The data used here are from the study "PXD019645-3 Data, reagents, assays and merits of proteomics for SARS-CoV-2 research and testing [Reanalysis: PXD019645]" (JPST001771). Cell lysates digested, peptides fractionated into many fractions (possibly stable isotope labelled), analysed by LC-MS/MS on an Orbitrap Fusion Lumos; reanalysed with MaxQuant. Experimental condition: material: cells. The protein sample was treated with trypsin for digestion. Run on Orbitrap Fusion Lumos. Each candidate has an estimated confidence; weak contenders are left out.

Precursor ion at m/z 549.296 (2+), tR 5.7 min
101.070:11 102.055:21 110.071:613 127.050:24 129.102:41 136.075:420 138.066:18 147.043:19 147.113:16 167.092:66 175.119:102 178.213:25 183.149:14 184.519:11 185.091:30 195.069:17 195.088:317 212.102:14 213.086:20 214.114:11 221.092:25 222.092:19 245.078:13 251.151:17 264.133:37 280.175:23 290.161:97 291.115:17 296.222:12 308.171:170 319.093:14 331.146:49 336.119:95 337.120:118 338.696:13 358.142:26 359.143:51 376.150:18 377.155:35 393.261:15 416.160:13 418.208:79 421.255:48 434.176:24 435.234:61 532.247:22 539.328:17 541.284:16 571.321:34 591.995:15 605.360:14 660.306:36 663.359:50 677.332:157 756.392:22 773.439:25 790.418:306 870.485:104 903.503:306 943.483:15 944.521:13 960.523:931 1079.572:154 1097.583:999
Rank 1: HGLLQNPYR
Estimated probability: 0.99
Next best: nothing close
Modifications: none
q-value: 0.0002
Measured neutral mass: 1096.577 Da
Residues whose order the peaks leave open: Q5-N6, P7-Y8
Assigned peaks:
  101.070 immonium Q
  110.071 immonium H
  136.075 immonium Y
  167.092 a2
  175.119 y1
  195.088 b2
  212.102 internal-NP
  280.175 a3
  290.161 b3-18
  308.171 b3
  393.261 a4
  418.208 y3-17
  421.255 b4
  435.234 y3
  532.247 y4-17
  660.306 y5-17
  663.359 b6
  677.332 y5
  790.418 y6
  903.503 y7
  960.523 y8
  1097.583 precursor